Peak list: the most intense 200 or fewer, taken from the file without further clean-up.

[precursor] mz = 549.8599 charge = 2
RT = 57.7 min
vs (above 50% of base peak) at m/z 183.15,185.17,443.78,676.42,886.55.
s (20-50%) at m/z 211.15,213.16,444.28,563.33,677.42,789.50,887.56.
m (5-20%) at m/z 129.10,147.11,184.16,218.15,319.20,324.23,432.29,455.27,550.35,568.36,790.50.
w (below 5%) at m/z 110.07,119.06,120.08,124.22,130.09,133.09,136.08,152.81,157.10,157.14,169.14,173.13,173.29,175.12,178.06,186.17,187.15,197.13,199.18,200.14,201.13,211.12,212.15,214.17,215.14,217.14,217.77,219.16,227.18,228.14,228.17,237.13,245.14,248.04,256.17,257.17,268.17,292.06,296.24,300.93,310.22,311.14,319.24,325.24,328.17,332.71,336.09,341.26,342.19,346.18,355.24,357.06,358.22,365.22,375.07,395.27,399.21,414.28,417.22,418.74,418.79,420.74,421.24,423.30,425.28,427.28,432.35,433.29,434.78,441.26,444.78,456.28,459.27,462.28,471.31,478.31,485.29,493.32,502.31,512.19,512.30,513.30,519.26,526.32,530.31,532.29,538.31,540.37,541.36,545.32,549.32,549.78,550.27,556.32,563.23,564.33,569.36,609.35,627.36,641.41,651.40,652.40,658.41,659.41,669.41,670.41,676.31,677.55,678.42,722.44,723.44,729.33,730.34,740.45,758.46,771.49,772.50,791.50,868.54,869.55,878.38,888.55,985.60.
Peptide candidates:
* IVPIIMLTAK (confidence 99%)
PTMs: none
Bonds covered: 9 of 9
Source protein: DNA-binding response regulator (CKN69_01400, A0A2R7ZYJ2)
Protein positions: 74-83
Protein's organism: Carnobacterium divergens
Neutral mass: 1097.705 Da
Order taken from the database: none
Interpreted peaks:
129.10	y1-H2O
130.09	y1-NH3
147.11	y1
169.14	int VP-CO
183.15	int PI-CO
184.16	int PI-CO isotope
185.17	a2
186.17	a2 isotope
187.15	int LT-CO
197.13	int VP
199.18	int II-CO
200.14	y2-H2O
201.13	y2-NH3
211.15	int PI
212.15	int PI isotope
213.16	b2
214.17	b2 isotope
215.14	int LT
217.14	int IM-CO
218.15	y2
219.16	y2 isotope
227.18	int II
245.14	int IM
310.22	b3
319.20	y3
324.23	int PII
325.24	int PII isotope
328.17	int MLT-H2O
346.18	int MLT
358.22	int IIM
414.28	y4-H2O
417.22	int MLTA
423.30	b4
432.29	y4
433.29	y4 isotope
434.78	y8-H2O++
443.78	y8++
444.28	y8++ isotope
444.78	y8++ 2nd isotope
455.27	int PIIM
456.28	int PIIM isotope
459.27	int IMLT
471.31	int IIML
493.32	y9++
545.32	y5-H2O
563.33	y5
564.33	y5 isotope
568.36	int PIIML
569.36	int PIIML isotope
658.41	y6-H2O
659.41	y6-H2O isotope
669.41	int PIIMLT
670.41	int PIIMLT isotope
676.42	y6
677.42	y6 isotope
678.42	y6 2nd isotope
771.49	y7-H2O
789.50	y7
790.50	y7 isotope
791.50	y7 2nd isotope
868.54	y8-H2O
869.55	y8-H2O isotope
886.55	y8
887.56	y8 isotope
888.55	y8 2nd isotope

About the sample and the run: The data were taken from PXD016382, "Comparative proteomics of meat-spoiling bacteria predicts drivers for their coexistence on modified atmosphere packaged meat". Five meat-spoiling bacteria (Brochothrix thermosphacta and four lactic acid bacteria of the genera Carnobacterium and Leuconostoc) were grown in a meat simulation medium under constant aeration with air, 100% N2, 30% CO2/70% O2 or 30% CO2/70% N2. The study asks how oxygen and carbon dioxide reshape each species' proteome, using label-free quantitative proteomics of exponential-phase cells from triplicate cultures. Sample conditions: material: bacterial cells; medium: meat simulation medium; time: exponential growth phase. Digestion protease: trypsin. Precursors were fragmented using HCD; instrument: Q Exactive HF-X.